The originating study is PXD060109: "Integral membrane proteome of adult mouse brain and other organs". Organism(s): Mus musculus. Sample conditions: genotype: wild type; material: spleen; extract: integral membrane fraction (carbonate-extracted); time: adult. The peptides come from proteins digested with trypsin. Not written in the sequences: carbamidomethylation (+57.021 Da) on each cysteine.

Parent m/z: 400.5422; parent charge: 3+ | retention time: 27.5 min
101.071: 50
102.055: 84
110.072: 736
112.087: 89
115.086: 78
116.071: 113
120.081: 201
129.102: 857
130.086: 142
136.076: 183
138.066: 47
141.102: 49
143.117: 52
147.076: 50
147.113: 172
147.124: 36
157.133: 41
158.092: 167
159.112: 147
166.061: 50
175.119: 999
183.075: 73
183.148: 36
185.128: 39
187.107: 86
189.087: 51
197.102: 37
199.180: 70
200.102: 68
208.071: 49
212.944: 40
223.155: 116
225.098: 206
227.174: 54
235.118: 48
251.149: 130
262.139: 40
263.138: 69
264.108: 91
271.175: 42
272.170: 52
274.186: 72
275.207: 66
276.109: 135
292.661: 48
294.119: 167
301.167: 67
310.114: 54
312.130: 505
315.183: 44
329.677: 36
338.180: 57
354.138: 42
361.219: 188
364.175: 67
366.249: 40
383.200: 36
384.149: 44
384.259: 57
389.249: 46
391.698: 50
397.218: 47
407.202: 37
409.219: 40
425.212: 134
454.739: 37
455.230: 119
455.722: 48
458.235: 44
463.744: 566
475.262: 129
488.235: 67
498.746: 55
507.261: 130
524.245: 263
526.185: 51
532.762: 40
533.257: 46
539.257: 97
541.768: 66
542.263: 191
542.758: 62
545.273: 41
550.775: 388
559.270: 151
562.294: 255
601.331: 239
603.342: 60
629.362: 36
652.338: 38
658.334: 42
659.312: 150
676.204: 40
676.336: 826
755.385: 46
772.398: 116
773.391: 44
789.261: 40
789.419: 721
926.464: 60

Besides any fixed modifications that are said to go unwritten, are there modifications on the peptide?
No modifications to list.

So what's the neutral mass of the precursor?
Multiplying (m/z − 1.00728) by 3 gives a neutral mass of 1198.605 Da.

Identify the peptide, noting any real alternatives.
VSSHLNSNSVR (99%)

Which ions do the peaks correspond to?
175.119 is y1, 274.186 is y2, 361.219 is y3, 475.262 is y4, 562.294 is y5, 676.336 is y6, 789.419 is y7, 463.744 is y8²⁺, 507.261 is y9²⁺, 550.775 is y10²⁺, 187.107 is b2, 158.092 is y1-NH3, 458.235 is y4-NH3, 545.273 is y5-NH3, 659.312 is y6-NH3, 772.398 is y7-NH3, 454.739 is y8-H2O²⁺, 455.230 is y8-NH3²⁺, 498.746 is y9-NH3²⁺, 541.768 is y10-H2O²⁺, 542.263 is y10-NH3²⁺, 159.112 is a2, 197.102 is internal SH-CO, 223.155 is internal HL-CO, 225.098 is internal SH, 251.149 is internal HL, 294.119 is internal SSH-H2O, 312.130 is internal SSH, 338.180 is internal SHL, 425.212 is internal SSHL, 110.072 is Imm-H, 112.087 is Imm-R-NH3

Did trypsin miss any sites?
No missed cleavages.

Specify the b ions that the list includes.
b2.

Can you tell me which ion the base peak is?
The peak at m/z 175.119 comes from y1, that is, the last residue (R), charge 1+.

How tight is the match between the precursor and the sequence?
Compared with the calculated m/z (400.5424), the error amounts to -0.6 ppm.